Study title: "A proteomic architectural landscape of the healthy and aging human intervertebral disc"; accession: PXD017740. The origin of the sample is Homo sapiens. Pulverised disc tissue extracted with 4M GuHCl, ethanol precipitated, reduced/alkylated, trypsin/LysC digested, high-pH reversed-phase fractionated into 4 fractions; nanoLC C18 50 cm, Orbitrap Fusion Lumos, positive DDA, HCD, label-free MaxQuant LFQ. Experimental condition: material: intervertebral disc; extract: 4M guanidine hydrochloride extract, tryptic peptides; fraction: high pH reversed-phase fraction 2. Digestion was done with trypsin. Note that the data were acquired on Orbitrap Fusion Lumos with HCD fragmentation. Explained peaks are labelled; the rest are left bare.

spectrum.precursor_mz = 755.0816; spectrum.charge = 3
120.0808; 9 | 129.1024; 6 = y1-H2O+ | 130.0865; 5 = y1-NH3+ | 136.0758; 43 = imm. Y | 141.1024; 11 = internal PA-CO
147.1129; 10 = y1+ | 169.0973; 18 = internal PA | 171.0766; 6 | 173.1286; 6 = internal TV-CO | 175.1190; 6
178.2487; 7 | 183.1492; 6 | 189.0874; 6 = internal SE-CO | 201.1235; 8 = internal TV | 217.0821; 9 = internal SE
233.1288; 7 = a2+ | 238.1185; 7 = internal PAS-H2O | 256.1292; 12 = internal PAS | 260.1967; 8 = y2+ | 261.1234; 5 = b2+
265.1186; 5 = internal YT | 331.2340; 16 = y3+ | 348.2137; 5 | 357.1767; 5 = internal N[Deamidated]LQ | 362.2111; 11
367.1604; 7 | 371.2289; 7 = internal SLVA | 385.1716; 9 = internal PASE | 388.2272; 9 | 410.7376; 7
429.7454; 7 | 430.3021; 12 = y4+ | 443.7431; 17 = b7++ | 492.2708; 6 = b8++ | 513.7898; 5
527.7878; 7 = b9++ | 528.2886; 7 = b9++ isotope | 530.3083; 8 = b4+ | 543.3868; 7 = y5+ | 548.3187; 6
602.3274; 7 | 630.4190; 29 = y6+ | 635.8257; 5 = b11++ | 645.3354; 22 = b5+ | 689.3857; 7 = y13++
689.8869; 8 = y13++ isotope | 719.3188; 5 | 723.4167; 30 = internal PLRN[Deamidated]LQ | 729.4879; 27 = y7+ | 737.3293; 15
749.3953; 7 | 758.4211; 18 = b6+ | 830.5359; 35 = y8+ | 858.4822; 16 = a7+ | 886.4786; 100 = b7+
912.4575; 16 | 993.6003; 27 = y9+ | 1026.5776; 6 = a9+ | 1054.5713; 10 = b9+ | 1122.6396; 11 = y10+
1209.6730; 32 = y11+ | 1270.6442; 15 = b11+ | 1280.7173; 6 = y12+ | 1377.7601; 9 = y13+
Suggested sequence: YPLRN[Deamidated]LQPASEYTVSLVAIK
How sure: 99%
Precursor error: -1.3 ppm; Protein match: Fibronectin (FN1, P02751); Residues: 1051-1070; Taxon: Homo sapiens; Order taken from the database: Y1-P2, L3-R4